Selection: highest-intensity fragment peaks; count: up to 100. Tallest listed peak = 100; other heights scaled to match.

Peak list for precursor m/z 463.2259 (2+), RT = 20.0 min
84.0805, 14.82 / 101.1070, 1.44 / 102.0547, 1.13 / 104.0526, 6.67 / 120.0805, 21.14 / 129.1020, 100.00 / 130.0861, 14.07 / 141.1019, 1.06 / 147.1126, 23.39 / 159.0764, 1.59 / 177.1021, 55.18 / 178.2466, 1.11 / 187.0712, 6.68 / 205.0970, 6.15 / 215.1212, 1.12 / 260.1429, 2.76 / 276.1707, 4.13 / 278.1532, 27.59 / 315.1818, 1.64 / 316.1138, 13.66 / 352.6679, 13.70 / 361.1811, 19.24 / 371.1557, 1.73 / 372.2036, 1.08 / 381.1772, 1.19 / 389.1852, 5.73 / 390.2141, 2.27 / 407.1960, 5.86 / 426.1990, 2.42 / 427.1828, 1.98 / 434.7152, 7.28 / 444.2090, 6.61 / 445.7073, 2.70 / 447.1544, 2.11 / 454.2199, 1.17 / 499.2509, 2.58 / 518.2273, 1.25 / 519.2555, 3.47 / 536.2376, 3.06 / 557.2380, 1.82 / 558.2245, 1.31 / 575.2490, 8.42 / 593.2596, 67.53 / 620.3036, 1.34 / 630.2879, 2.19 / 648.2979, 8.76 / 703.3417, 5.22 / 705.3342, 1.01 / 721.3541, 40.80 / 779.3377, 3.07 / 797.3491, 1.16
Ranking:
#1 GFKGEEMK: 0.99
Monoisotopic mass: 924.4375 Da; Mass error: -0.3 ppm; Matched intensity: 96%; Measured neutral mass: 924.437 Da; Cleavage: one end was not made by the enzyme
Peak labels: y1 = 147.1126; y2 = 278.1532; y3 = 407.1960; y4 = 536.2376; y5 = 593.2596; y6 = 721.3541; y6²⁺ = 361.1811; y7²⁺ = 434.7152; b2 = 205.0970; b4 = 390.2141; b5 = 519.2555; b6 = 648.2979; b7 = 779.3377; y1-H2O = 129.1020; y1-NH3 = 130.0861; y2-H2O = 260.1429; y3-H2O = 389.1852; y4-H2O = 518.2273; y5-H2O = 575.2490; y6-H2O = 703.3417; y6-NH3²⁺ = 352.6679; y7-NH3²⁺ = 426.1990; b3-H2O = 315.1818; b4-H2O = 372.2036; b6-H2O = 630.2879; a2 = 177.1021; a6 = 620.3036; p-H2O²⁺ = 454.2199; int(GE-CO) = 159.0764; int(GE) = 187.0712; int(FK) = 276.1707; int(GEE) = 316.1138; int(KGEE) = 444.2090; int(GEEM) = 447.1544; imm(K-NH3) = 84.0805; imm(K) = 101.1070; imm(E) = 102.0547; imm(M) = 104.0526; imm(F) = 120.0805

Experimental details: The sample was sourced from Prevotella intermedia ATCC 25611 = DSM 20706. Recorded for this sample: strain: ATCC 25611. Protease used: trypsin. The instrument in this experiment was Orbitrap Fusion Lumos.